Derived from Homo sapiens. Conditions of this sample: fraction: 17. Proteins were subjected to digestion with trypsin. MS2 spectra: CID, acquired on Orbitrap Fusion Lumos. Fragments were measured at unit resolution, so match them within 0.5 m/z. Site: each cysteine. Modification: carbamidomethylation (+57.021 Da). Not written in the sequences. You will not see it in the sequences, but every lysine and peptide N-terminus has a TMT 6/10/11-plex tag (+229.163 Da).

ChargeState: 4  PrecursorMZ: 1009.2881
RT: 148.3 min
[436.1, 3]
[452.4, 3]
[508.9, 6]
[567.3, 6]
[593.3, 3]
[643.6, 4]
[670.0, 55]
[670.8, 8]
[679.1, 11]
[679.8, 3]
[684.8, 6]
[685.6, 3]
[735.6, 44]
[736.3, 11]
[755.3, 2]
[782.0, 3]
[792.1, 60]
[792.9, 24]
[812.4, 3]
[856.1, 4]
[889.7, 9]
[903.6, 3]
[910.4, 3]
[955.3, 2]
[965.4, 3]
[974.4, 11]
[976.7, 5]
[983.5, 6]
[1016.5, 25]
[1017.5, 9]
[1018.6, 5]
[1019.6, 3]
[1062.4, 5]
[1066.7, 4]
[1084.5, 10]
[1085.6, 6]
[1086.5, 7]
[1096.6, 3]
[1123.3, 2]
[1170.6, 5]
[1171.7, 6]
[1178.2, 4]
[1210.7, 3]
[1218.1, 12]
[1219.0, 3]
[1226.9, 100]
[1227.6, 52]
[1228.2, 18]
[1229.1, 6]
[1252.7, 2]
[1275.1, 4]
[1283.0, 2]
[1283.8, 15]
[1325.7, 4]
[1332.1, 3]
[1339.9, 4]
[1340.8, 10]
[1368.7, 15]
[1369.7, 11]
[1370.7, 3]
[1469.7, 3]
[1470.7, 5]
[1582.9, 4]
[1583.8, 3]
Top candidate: AM(ox)QAAGQIPATALLPTMTPDGLAVTPTPVPVVGSQMTR
Assignment confidence: 90%
Molecular formula: C173[13C]4H298N45[15N]O54S3
Monoisotopic mass: 4033.1253 Da
Mass error: -0.5 ppm
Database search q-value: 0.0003
From protein: Splicing factor U2AF 65 kDa subunit (U2AF2, P26368)
Protein positions: 109-146
Measured neutral mass: 4033.123 Da
Stretches of unproven order: A1-Q7, P9-A12, T16-T25, P26-T27, P28-V29, P30-R38
Matched peaks:
[436.1, 3] <n/a>
[452.4, 3] <n/a>
[508.9, 6] <n/a>
[567.3, 6] <n/a>
[593.3, 3] <n/a>
[643.6, 4] <n/a>
[670.0, 55] <n/a>
[670.8, 8] <n/a>
[679.1, 11] <y6 or b12^2+>
[679.8, 3] <n/a>
[684.8, 6] <y13^2+>
[685.6, 3] <n/a>
[735.6, 44] <y14^2+ or b13^2+>
[736.3, 11] <n/a>
[755.3, 2] <n/a>
[782.0, 3] <n/a>
[792.1, 60] <b14^2+>
[792.9, 24] <n/a>
[812.4, 3] <n/a>
[856.1, 4] <n/a>
[889.7, 9] <n/a>
[903.6, 3] <b7>
[910.4, 3] <n/a>
[955.3, 2] <n/a>
[965.4, 3] <n/a>
[974.4, 11] <y9>
[976.7, 5] <n/a>
[983.5, 6] <n/a>
[1016.5, 25] <b8>
[1017.5, 9] <b8 M+1>
[1018.6, 5] <n/a>
[1019.6, 3] <n/a>
[1062.4, 5] <n/a>
[1066.7, 4] <n/a>
[1084.5, 10] <n/a>
[1085.6, 6] <n/a>
[1086.5, 7] <n/a>
[1096.6, 3] <b9-NH3>
[1123.3, 2] <n/a>
[1170.6, 5] <y11>
[1171.7, 6] <n/a>
[1178.2, 4] <y23^2+>
[1210.7, 3] <n/a>
[1218.1, 12] <y24-NH3^2+ or y24-H2O^2+>
[1219.0, 3] <n/a>
[1226.9, 100] <y24^2+>
[1227.6, 52] <n/a>
[1228.2, 18] <n/a>
[1229.1, 6] <n/a>
[1252.7, 2] <n/a>
[1275.1, 4] <n/a>
[1283.0, 2] <n/a>
[1283.8, 15] <n/a>
[1325.7, 4] <n/a>
[1332.1, 3] <n/a>
[1339.9, 4] <y26^2+>
[1340.8, 10] <n/a>
[1368.7, 15] <y13>
[1369.7, 11] <y13 M+1>
[1370.7, 3] <n/a>
[1469.7, 3] <n/a>
[1470.7, 5] <n/a>
[1582.9, 4] <b14>
[1583.8, 3] <b14 M+1>